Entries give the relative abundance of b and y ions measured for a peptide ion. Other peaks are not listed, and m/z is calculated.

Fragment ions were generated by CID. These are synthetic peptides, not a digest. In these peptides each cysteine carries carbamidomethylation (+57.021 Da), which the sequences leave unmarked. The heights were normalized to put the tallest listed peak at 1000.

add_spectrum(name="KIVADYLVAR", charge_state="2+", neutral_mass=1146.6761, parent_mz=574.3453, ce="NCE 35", MZ=[175.119, 242.186, 246.156, 341.255, 345.224, 412.292, 458.309, 510.298, 527.319, 621.372, 690.382, 736.399, 803.466, 807.436, 902.535, 906.504, 973.572, 1019.588], RelativeIntensity=[20, 50, 30, 60, 50, 40, 110, 40, 100, 290, 20, 240, 30, 500, 30, 1000, 30, 430], assignment=["y1", "b2", "y2", "b3", "y3", "b4", "y4", "y9++", "b5", "y5", "b6", "y6", "b7", "y7", "b8", "y8", "b9", "y9"])

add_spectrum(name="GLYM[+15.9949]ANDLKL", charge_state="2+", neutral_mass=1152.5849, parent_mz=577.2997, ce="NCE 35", MZ=[260.197, 334.176, 373.281, 410.715, 481.212, 488.308, 492.247, 511.752, 548.789, 552.249, 602.351, 666.292, 673.388, 781.319, 820.423, 894.403, 983.487, 1022.498], RelativeIntensity=[360, 100, 240, 20, 270, 250, 1000, 370, 250, 270, 200, 160, 310, 210, 340, 630, 220, 250], assignment=["y2", "b3", "y3", "y7++", "b4", "y4", "y8++", "b9++", "y9++", "b5", "y5", "b6", "y6", "b7", "y7", "b8", "y8", "b9"])

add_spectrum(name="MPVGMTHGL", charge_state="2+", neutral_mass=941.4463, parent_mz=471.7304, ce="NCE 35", MZ=[189.123, 229.101, 326.182, 328.169, 357.684, 377.672, 385.190, 406.210, 427.230, 516.231, 558.270, 615.292, 617.279, 714.360, 754.337, 811.359], RelativeIntensity=[30, 50, 30, 260, 90, 90, 20, 1000, 60, 20, 50, 410, 10, 270, 50, 300], assignment=["y2", "b2", "y3", "b3", "y7++", "b7++", "b4", "y8++", "y4", "b5", "y5", "y6", "b6", "y7", "b7", "b8"])